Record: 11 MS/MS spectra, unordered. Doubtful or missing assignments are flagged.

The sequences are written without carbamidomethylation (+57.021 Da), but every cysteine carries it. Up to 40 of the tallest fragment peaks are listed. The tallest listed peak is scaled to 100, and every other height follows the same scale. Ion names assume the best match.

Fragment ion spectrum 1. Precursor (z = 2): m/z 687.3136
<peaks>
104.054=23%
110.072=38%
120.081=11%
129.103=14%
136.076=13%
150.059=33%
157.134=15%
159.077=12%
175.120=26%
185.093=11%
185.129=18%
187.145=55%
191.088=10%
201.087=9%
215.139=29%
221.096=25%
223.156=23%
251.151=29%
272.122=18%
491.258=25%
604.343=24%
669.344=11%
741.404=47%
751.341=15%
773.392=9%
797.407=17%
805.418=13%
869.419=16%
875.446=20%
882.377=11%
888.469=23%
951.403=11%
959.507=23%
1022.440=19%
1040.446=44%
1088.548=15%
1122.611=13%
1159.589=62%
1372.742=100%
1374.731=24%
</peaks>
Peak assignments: 150.059 is y1 | 221.096 is y2 | 751.341 is b7 | 882.377 is b8 | 1040.446 is b10 | 951.403 is b9-H2O | 1022.440 is b10-H2O | 159.077 is a2 | 104.054 is M immonium | 110.072 is H immonium
Interpretation: GEVAHEQMSALAM
Probability: 85%
Precursor mass error: +0.8 ppm
Bond coverage: 5 of 12
Protein's organism: Streptomyces rimosus
Peptide ends: one end was not made by the enzyme

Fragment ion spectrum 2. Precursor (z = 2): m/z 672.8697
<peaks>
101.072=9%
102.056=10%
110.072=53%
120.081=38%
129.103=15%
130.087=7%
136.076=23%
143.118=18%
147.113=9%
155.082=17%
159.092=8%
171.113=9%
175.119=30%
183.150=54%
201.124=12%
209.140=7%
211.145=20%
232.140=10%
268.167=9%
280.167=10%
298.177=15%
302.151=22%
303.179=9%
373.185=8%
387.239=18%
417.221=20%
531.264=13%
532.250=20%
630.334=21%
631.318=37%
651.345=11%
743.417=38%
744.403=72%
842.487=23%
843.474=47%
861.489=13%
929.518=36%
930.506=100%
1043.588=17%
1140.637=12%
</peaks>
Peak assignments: 175.119 is y1 | 232.140 is y2 | 303.179 is y3 | 417.221 is y4 | 532.250 is y5 | 631.318 is y6 | 744.403 is y7 | 843.474 is y8 | 930.506 is y9 | 1043.588 is y10 | 1140.637 is y11 | 302.151 is b3 | 155.082 is int(GP) | 183.150 is int(PL-CO) | 201.124 is int(LS) | 211.145 is int(PL) | 268.167 is int(GPL) | 280.167 is int(PLS-H2O) | 298.177 is int(PLS) | 120.081 is F immonium
Interpretation: FGPLSVLVN[+0.9840]NAGR
Probability: 90%
Other candidates: FGPLSVLVNN[+0.9840]AGR [5%]
Too few site-determining ions to place the modification firmly.
Precursor mass error: +3.8 ppm
Bond coverage: 11 of 12
Protein's organism: Streptomyces rimosus

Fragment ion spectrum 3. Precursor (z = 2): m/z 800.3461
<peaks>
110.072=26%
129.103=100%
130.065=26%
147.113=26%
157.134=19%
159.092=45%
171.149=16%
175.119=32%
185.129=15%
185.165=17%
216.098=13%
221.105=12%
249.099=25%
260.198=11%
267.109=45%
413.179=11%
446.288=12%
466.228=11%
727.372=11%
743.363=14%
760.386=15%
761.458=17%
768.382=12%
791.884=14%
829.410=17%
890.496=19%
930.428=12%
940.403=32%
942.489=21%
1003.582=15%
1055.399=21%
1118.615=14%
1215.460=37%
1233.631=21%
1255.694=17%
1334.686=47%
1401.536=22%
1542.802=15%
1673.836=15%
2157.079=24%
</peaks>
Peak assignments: 175.119 is y1 | 940.403 is y8 | 1215.460 is y10 | 1401.536 is y11 | 171.149 is a2 | 159.092 is W immonium
Interpretation: VVWCDGSEAEYER
Probability: 65%

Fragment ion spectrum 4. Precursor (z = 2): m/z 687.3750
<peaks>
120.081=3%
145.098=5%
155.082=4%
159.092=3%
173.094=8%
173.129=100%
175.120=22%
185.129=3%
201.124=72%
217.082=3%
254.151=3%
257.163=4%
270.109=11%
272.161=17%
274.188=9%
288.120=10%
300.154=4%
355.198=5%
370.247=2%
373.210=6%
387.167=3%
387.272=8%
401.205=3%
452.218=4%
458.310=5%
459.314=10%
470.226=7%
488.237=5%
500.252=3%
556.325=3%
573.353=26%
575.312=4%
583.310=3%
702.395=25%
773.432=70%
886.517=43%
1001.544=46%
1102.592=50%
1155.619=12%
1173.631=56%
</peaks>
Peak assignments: 175.120 is y1 | 274.188 is y2 | 387.272 is y3 | 573.353 is y4 | 702.395 is y5 | 773.432 is y6 | 886.517 is y7 | 1001.544 is y8 | 1102.592 is y9 | 1173.631 is y10 | 201.124 is b2 | 272.161 is b3 | 373.210 is b4 | 488.237 is b5 | 257.163 is y2-NH3 | 370.247 is y3-NH3 | 556.325 is y4-NH3 | 1155.619 is y10-H2O | 254.151 is b3-H2O | 355.198 is b4-H2O | 470.226 is b5-H2O | 583.310 is b6-H2O | 173.129 is a2 | 145.098 is int(AT-CO) | 155.082 is int(AT-H2O) | 173.094 is int(AT) | 185.129 is int(LA) | 217.082 is int(TD) | 270.109 is int(ATD-H2O) | 288.120 is int(ATD) | 300.154 is int(DIA) | 387.167 is int(AEW) | 401.205 is int(LATD) | 500.252 is int(IAEW) | 159.092 is W immonium
Interpretation: SLATDIAEWLVR
Probability: 99%
Precursor mass error: +0.3 ppm
Bond coverage: 10 of 11
Protein's organism: Streptomyces rimosus
Peptide ends: one end was not made by the enzyme

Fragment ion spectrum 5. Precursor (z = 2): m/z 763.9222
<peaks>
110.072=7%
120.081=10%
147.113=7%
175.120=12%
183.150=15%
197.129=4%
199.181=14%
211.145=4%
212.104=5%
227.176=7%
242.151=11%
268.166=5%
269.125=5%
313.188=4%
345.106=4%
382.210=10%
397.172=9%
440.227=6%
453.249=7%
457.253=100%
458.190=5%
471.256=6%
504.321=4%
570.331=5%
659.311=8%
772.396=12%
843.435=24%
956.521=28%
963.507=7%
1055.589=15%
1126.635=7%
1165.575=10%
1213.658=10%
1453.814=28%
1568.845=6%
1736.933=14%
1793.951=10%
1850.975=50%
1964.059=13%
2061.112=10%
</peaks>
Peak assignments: 175.120 is y1 | 457.253 is y4 | 659.311 is y6 | 772.396 is y7 | 843.435 is y8 | 956.521 is y9 | 1055.589 is y10 | 1126.635 is y11 | 1213.658 is y12 | 242.151 is b3 | 313.188 is b4 | 471.256 is b6 | 570.331 is b7 | 440.227 is y4-NH3 | 382.210 is b5-H2O | 453.249 is b6-H2O
Interpretation: AGLASAVLALSDPGQR selected as M+1
Probability: 99%
Bond coverage: 10 of 15
Protein's organism: Streptomyces rimosus

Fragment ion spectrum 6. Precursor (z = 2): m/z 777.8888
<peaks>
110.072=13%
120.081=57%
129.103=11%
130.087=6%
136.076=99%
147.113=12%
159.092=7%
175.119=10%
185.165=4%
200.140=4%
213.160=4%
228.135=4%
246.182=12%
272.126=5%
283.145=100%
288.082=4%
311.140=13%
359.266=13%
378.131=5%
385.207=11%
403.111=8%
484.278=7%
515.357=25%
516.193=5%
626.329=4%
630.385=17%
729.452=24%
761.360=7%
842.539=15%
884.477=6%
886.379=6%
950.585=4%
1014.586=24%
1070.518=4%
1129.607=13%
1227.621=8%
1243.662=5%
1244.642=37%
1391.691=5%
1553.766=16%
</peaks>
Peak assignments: 147.113 is y1 | 246.182 is y2 | 359.266 is y3 | 515.357 is y5 | 630.385 is y6 | 729.452 is y7 | 842.539 is y8 | 1014.586 is y10 | 1129.607 is y11 | 1244.642 is y12 | 311.140 is b2 | 129.103 is y1-H2O | 130.087 is y1-NH3 | 1227.621 is y12-NH3 | 283.145 is a2 | 185.165 is int(IV-CO) | 213.160 is int(IV) | 272.126 is int(VDG) | 288.082 is int(N[+0.9840]DG) | 378.131 is int(FN[+0.9840]D) | 385.207 is int(GDIV) | 403.111 is int(N[+0.9840]DGD) | 120.081 is F immonium | 136.076 is Y immonium
Interpretation: YFN[+0.9840]DGDIVDGVIVK
Probability: 99%
Precursor mass error: +1.1 ppm
Bond coverage: 10 of 13
Protein's organism: Streptomyces rimosus

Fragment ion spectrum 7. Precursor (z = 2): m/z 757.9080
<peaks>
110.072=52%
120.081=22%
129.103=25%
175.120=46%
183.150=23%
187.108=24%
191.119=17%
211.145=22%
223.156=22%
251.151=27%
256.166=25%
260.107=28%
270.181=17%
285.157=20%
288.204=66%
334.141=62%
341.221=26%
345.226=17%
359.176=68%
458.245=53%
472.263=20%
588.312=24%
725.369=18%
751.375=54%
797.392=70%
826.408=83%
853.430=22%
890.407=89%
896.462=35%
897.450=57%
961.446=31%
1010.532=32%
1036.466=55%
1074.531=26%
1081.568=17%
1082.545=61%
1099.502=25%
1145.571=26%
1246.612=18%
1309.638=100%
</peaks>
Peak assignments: 175.120 is y1 | 890.407 is y8 | 961.446 is y9 | 1074.531 is y10 | 1145.571 is y11 | 256.166 is b3 | 826.408 is y8-CH4SO | 897.450 is y9-CH4SO | 1010.532 is y10-CH4SO | 1081.568 is y11-CH4SO | 129.103 is a2
Interpretation: VGVLALAPEEGM[+15.9949]GVR selected as M+1
Probability: 90%
Bond coverage: 6 of 14
Protein's organism: Streptomyces rimosus

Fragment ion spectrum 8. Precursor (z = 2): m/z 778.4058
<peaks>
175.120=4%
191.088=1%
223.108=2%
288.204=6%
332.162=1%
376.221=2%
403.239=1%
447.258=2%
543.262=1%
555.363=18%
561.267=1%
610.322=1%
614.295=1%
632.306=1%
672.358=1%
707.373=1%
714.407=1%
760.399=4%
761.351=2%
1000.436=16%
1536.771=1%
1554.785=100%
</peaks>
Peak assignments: 175.120 is y1 | 555.363 is y5 | 1000.436 is b10 | 1554.785 is p
Interpretation: AAAERGEEADPVLAR selected as M+1
Probability: 55%

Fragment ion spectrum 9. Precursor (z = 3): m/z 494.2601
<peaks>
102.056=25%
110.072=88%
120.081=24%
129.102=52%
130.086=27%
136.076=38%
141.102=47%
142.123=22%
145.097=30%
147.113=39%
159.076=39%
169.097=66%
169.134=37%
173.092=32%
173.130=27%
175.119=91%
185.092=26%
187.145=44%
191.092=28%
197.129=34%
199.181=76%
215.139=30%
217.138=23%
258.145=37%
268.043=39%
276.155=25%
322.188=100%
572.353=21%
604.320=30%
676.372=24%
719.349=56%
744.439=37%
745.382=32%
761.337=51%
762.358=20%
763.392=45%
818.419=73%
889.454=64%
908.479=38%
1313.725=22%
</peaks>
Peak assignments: 147.113 is y1 | 276.155 is y2 | 908.479 is y8 | 215.139 is b2 | 129.102 is y1-H2O | 130.086 is y1-NH3 | 258.145 is y2-H2O | 197.129 is b2-H2O | 187.145 is a2 | 102.056 is E immonium | 110.072 is H immonium
Interpretation: ITASAEGPLHLDEK
Probability: 90%
Precursor mass error: +1.0 ppm
Bond coverage: 4 of 13
Protein's organism: Streptomyces rimosus
Peptide ends: one end was not made by the enzyme

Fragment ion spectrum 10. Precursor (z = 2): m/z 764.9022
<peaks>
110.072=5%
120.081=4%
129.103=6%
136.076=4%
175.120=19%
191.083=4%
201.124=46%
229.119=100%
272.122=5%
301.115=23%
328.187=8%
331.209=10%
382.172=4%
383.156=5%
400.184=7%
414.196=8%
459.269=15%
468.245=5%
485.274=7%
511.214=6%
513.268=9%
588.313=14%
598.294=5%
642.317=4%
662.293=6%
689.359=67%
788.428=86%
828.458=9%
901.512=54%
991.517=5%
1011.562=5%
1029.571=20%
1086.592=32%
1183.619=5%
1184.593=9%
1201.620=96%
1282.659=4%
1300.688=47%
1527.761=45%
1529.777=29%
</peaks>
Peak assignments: 175.120 is y1 | 331.209 is y3 | 459.269 is y4 | 588.313 is y5 | 689.359 is y6 | 788.428 is y7 | 901.512 is y8 | 1029.571 is y9 | 1086.592 is y10 | 1201.620 is y11 | 1300.688 is y12 | 229.119 is b2 | 328.187 is b3 | 1011.562 is y9-H2O | 1183.619 is y11-H2O | 1184.593 is y11-NH3 | 201.124 is a2 | 301.115 is int(N[+0.9840]GQ) | 400.184 is int(VN[+0.9840]GQ) | 414.196 is int(N[+0.9840]GQI)
Interpretation: VEVN[+0.9840]GQIVTEQGVR
Probability: 99%
Precursor mass error: +0.4 ppm
Bond coverage: 11 of 13
Protein's organism: Streptomyces rimosus

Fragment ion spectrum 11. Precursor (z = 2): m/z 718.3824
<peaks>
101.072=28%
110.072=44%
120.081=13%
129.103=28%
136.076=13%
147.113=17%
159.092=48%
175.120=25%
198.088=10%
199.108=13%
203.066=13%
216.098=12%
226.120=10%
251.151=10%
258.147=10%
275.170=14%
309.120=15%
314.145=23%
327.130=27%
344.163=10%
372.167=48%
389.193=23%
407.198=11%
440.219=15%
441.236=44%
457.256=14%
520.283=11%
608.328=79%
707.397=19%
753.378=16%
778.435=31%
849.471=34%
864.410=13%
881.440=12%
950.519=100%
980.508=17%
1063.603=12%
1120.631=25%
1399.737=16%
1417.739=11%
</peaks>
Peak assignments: 175.120 is y1 | 608.328 is y5 | 707.397 is y6 | 778.435 is y7 | 849.471 is y8 | 950.519 is y9 | 1063.603 is y10 | 1120.631 is y11 | 372.167 is b4 | 101.072 is a2 | 110.072 is H immonium | 159.092 is W immonium
Interpretation: GAWGITAAVPHQAR selected as M+1
Probability: 99%
Bond coverage: 8 of 13
Protein's organism: Streptomyces rimosus

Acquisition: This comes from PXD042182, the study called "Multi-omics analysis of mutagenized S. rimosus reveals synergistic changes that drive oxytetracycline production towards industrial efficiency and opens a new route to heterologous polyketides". The sample derives from Streptomyces rimosus subsp. rimosus. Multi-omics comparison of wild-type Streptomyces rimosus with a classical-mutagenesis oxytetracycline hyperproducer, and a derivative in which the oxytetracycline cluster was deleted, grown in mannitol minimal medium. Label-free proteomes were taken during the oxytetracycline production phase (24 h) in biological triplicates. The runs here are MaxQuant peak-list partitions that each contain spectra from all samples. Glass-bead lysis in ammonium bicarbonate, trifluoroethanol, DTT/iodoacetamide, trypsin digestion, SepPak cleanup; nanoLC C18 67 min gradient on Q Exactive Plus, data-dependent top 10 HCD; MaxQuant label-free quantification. The proteins underwent trypsin digestion. Fragments with a clear isotope pattern were recalculated as singly charged ions.